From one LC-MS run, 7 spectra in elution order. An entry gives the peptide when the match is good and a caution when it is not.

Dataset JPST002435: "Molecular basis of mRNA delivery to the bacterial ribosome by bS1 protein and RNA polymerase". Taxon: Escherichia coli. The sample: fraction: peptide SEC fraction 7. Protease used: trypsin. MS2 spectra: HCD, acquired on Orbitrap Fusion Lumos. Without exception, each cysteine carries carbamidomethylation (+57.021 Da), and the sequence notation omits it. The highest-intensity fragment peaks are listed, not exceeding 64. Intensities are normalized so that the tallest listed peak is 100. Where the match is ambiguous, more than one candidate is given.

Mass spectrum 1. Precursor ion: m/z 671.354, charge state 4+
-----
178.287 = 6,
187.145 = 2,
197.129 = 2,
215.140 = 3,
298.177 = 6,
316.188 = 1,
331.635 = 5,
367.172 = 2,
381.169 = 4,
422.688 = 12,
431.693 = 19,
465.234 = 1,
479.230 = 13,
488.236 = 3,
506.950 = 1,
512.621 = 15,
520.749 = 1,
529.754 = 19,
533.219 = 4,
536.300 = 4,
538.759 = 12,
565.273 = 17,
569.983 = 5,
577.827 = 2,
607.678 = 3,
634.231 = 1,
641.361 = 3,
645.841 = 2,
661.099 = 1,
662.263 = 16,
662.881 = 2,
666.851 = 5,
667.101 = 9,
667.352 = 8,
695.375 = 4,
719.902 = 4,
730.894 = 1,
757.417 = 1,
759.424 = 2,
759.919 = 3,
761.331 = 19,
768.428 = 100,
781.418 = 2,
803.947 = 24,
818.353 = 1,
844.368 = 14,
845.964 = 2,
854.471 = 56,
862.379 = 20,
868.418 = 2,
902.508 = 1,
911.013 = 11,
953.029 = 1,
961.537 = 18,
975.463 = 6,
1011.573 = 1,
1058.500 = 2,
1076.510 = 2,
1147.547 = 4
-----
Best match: M(+15.99)FQQE(-18.01)VTITAPNGLHTRPAAQFVK
Estimated confidence: outside chance, 30%
Measured neutral mass: 2681.387 Da
Explained peaks: [(197.129, "y3²⁺"), (577.827, "y10²⁺"), (662.881, "y12²⁺"), (719.902, "y13²⁺"), (768.428, "y14²⁺"), (512.621, "y14³⁺"), (803.947, "y15²⁺"), (536.300, "y15³⁺"), (854.471, "y16²⁺"), (569.983, "y16³⁺"), (911.013, "y17²⁺"), (607.678, "y17³⁺"), (961.537, "y18²⁺"), (641.361, "y18³⁺"), (662.263, "b5"), (761.331, "b6"), (862.379, "b7"), (975.463, "b8"), (1076.510, "b9"), (1147.547, "b10"), (759.424, "y14-H2O²⁺"), (759.919, "y14-NH3²⁺"), (845.964, "y16-NH3²⁺"), (902.508, "y17-NH3²⁺"), (953.029, "y18-NH3²⁺"), (533.219, "b4-H2O"), (844.368, "b7-H2O"), (1058.500, "b9-H2O"), (666.851, "p-H2O⁴⁺"), (667.101, "p-NH3⁴⁺"), (187.145, "int. TI-CO"), (215.140, "int. TI"), (298.177, "int. TIT-H2O"), (316.188, "int. TIT"), (667.352, "p-NH3⁴⁺ M+1")]

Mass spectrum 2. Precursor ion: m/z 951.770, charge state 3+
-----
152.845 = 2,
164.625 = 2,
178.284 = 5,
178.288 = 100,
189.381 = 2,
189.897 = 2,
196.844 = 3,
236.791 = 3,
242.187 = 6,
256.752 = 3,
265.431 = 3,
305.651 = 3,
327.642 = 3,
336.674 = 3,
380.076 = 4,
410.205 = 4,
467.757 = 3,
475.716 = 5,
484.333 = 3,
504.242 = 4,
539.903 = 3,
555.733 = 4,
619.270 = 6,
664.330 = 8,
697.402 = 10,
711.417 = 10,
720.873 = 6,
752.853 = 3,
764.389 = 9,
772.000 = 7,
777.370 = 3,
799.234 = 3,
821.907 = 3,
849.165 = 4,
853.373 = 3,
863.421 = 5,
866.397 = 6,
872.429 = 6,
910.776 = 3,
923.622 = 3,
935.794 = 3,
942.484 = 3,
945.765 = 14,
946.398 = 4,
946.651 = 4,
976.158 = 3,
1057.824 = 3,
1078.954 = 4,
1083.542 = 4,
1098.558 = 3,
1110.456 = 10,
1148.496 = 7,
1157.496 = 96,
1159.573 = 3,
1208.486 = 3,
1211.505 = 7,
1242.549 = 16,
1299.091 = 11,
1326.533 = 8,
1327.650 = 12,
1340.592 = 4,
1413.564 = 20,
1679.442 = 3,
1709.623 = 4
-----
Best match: REQLGLPSSDTE(+14.02)ISDTCPAYDEEAR
Estimated confidence: outside chance, 35%
Measured neutral mass: 2852.288 Da
Explained peaks: [(504.242, "y4"), (619.270, "y5"), (853.373, "y7"), (475.716, "y8²⁺"), (1110.456, "y9"), (555.733, "y9²⁺"), (1211.505, "y10"), (1326.533, "y11"), (1413.564, "y12"), (1078.954, "y19²⁺"), (697.402, "b6"), (1083.542, "b10"), (1327.650, "b12"), (664.330, "b12²⁺"), (720.873, "b13²⁺"), (764.389, "b14²⁺"), (821.907, "b15²⁺"), (872.429, "b16²⁺"), (1340.592, "y24-NH3²⁺"), (863.421, "b16-H2O²⁺"), (945.765, "p-H2O³⁺")]

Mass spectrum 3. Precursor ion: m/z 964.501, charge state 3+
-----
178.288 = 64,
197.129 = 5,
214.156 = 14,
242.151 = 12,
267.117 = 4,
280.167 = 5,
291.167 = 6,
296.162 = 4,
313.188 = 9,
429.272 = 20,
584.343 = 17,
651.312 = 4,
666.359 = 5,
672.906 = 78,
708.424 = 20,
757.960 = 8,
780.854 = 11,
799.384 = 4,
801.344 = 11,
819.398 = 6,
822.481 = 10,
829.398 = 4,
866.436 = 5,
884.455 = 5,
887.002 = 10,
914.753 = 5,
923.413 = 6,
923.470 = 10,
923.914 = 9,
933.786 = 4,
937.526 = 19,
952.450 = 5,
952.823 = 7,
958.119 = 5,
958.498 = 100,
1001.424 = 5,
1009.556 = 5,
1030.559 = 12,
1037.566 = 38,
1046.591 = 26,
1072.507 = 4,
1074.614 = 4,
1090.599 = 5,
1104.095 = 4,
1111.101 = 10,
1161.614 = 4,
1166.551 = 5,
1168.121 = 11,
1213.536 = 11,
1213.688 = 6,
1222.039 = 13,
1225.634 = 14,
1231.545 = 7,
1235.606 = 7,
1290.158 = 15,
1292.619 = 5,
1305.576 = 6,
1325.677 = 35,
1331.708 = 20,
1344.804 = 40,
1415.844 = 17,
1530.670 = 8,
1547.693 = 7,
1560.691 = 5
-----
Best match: QLAEDNFGE(+14.02)TEEVAPPTLRPVPPVSGK
Estimated confidence: probable, 85%
Measured neutral mass: 2890.481 Da
Explained peaks: [(291.167, "y3"), (584.343, "y6"), (1344.804, "y13"), (672.906, "y13²⁺"), (1415.844, "y14"), (708.424, "y14²⁺"), (757.960, "y15²⁺"), (822.481, "y16²⁺"), (887.002, "y17²⁺"), (937.526, "y18²⁺"), (1037.566, "y20²⁺"), (1111.101, "y21²⁺"), (1168.121, "y22²⁺"), (1225.634, "y23²⁺"), (1290.158, "y24²⁺"), (1325.677, "y25²⁺"), (242.151, "b2"), (313.188, "b3"), (1547.693, "b14"), (296.162, "b3-NH3"), (801.344, "b7-NH3"), (1001.424, "b9-NH3"), (1530.670, "b14-NH3"), (214.156, "a2"), (958.498, "p-H2O³⁺"), (197.129, "int. PV")]

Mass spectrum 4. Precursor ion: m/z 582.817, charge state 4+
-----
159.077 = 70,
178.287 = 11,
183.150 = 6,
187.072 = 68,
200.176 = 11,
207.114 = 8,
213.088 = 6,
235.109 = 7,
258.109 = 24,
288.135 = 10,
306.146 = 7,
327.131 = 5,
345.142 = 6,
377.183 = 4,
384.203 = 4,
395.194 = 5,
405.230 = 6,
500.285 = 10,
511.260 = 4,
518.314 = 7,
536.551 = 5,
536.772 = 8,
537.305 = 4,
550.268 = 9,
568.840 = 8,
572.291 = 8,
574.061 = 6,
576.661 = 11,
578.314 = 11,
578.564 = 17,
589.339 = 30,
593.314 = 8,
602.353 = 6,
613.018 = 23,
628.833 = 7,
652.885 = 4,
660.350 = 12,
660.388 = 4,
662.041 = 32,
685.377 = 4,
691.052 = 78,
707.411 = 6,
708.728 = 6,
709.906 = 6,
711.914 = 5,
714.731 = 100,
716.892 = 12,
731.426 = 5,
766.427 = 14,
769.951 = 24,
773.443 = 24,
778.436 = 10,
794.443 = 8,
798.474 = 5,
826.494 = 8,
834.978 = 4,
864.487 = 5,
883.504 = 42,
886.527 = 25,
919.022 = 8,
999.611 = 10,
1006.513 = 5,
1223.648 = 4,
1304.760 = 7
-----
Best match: DAASFAPLHNPAHLIGIE(+14.02)EALK
Estimated confidence: uncertain, 40%
Not ruled out: DAASFAPLHNPAHLIGIEE(+14.02)ALK (uncertain, 40%)
Too few site-determining ions to place the modification firmly.
Measured neutral mass: 2327.239 Da
Explained peaks (top candidate): [(773.443, "y7"), (886.527, "y8"), (999.611, "y9"), (568.840, "y10²⁺"), (1304.760, "y12"), (652.885, "y12²⁺"), (709.906, "y13²⁺"), (778.436, "y14²⁺"), (834.978, "y15²⁺"), (883.504, "y16²⁺"), (589.339, "y16³⁺"), (919.022, "y17²⁺"), (613.018, "y17³⁺"), (662.041, "y18³⁺"), (691.052, "y19³⁺"), (714.731, "y20³⁺"), (187.072, "b2"), (258.109, "b3"), (345.142, "b4"), (327.131, "b4-H2O"), (159.077, "a2"), (578.314, "p-H2O⁴⁺"), (578.564, "p-NH3⁴⁺"), (207.114, "int. SF-CO"), (235.109, "int. SF"), (288.135, "int. ASF-H2O"), (306.146, "int. ASF"), (377.183, "int. AASF")]

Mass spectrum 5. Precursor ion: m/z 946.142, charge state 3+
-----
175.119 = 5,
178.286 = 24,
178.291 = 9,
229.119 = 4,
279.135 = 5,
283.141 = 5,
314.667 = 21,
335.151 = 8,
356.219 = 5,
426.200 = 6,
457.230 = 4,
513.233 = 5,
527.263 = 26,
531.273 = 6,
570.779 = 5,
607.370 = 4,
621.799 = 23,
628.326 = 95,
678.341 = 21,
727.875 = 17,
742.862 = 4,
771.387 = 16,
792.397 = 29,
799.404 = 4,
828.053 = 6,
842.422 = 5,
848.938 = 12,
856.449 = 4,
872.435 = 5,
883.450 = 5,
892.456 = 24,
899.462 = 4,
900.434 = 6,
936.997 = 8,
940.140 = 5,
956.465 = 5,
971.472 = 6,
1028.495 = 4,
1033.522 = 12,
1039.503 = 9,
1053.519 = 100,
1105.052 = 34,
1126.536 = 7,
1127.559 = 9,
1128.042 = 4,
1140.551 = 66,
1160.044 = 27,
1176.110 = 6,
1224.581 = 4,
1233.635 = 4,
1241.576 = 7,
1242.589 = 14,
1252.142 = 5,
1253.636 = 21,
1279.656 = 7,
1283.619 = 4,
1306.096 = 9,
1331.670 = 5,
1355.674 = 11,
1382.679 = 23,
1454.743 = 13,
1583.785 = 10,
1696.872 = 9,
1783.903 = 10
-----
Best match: EALEKAEEAGVDLVEISPNAE(+14.02)PPVCR
Estimated confidence: probable, 90%
Measured neutral mass: 2835.404 Da
Explained peaks: [(175.119, "y1"), (335.151, "y2"), (531.273, "y4"), (628.326, "y5"), (314.667, "y5²⁺"), (842.422, "y7"), (956.465, "y8"), (1053.519, "y9"), (527.263, "y9²⁺"), (1140.551, "y10"), (570.779, "y10²⁺"), (1253.636, "y11"), (1382.679, "y12"), (771.387, "b7"), (900.434, "b8"), (971.472, "b9"), (1028.495, "b10"), (1127.559, "b11"), (1242.589, "b12"), (621.799, "b12²⁺"), (1355.674, "b13"), (678.341, "b13²⁺"), (1454.743, "b14"), (727.875, "b14²⁺"), (1583.785, "b15"), (792.397, "b15²⁺"), (1696.872, "b16"), (848.938, "b16²⁺"), (1783.903, "b17"), (892.456, "b17²⁺"), (1033.522, "b20²⁺"), (1105.052, "b21²⁺"), (1224.581, "b12-H2O"), (883.450, "b17-H2O²⁺"), (872.435, "a8"), (940.140, "p-H2O³⁺"), (229.119, "int. DL"), (283.141, "int. PNA"), (426.200, "int. PNAE(+14.02)"), (457.230, "int. DLVE")]

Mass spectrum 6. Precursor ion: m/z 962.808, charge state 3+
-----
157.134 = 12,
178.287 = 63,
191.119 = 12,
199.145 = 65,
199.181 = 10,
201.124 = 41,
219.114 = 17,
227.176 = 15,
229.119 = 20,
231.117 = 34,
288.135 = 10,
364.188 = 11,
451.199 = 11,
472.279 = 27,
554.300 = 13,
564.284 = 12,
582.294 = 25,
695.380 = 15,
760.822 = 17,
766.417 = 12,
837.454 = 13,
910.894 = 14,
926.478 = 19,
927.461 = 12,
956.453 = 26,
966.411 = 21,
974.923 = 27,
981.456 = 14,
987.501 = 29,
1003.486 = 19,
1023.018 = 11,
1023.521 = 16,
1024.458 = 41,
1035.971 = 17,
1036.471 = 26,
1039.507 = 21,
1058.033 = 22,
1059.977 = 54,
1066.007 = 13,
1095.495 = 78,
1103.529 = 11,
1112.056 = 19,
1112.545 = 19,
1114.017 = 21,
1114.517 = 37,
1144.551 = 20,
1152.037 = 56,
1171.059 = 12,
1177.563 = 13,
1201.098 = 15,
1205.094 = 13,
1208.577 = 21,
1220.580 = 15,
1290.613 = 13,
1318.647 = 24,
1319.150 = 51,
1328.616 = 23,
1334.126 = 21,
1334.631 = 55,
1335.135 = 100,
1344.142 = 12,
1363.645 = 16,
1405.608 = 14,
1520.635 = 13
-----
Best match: FASYLIAAVQQATN(+0.98)GHCAICETMAQK with an M+2 precursor
Estimated confidence: probable, 85%
Measured neutral mass: 2885.402 Da (M+2 peak)
Explained peaks: [(1405.608, "y12"), (1520.635, "y13"), (760.822, "y13²⁺"), (910.894, "y16²⁺"), (974.923, "y17²⁺"), (1024.458, "y18²⁺"), (1059.977, "y19²⁺"), (1095.495, "y20²⁺"), (1152.037, "y21²⁺"), (1208.577, "y22²⁺"), (219.114, "b2"), (582.294, "b5"), (695.380, "b6"), (766.417, "b7"), (837.454, "b8"), (966.411, "y17-NH3²⁺"), (288.135, "b3-H2O"), (451.199, "b4-H2O"), (564.284, "b5-H2O"), (191.119, "a2"), (554.300, "a5"), (956.453, "p-NH3³⁺"), (364.188, "int. SYL")]

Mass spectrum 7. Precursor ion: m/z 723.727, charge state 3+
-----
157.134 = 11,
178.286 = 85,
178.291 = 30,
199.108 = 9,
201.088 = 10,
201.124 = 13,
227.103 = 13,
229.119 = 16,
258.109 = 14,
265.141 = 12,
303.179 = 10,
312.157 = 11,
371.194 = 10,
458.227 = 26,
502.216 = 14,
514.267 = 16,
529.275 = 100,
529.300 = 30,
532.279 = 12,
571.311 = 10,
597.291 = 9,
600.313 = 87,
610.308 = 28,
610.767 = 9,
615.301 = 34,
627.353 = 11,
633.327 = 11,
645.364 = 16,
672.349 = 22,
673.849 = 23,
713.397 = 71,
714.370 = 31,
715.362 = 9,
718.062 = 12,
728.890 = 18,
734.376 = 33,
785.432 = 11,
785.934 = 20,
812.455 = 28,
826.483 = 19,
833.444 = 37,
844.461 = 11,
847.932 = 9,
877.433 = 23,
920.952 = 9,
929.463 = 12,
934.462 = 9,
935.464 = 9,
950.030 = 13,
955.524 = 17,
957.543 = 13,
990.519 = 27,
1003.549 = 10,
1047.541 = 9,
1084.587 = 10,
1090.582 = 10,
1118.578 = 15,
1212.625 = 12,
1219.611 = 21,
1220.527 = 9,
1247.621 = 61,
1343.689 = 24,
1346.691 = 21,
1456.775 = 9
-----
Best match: EAIFALAQIEQELIAPENR(+14.02)
Estimated confidence: uncertain, 45%
Not ruled out: EAIFALAQIEQELIAPE(+14.02)NR (uncertain, 45%)
Too few site-determining ions to place the modification firmly.
Measured neutral mass: 2168.159 Da
Explained peaks (top candidate): [(303.179, "y2"), (529.275, "y4"), (265.141, "y4²⁺"), (600.313, "y5"), (713.397, "y6"), (826.483, "y7"), (955.524, "y8"), (1212.625, "y10"), (201.088, "b2"), (532.279, "b5"), (645.364, "b6"), (844.461, "b8"), (957.543, "b9"), (1343.689, "b12"), (1456.775, "b13"), (514.267, "b5-H2O"), (627.353, "b6-H2O"), (371.194, "int. QIE")]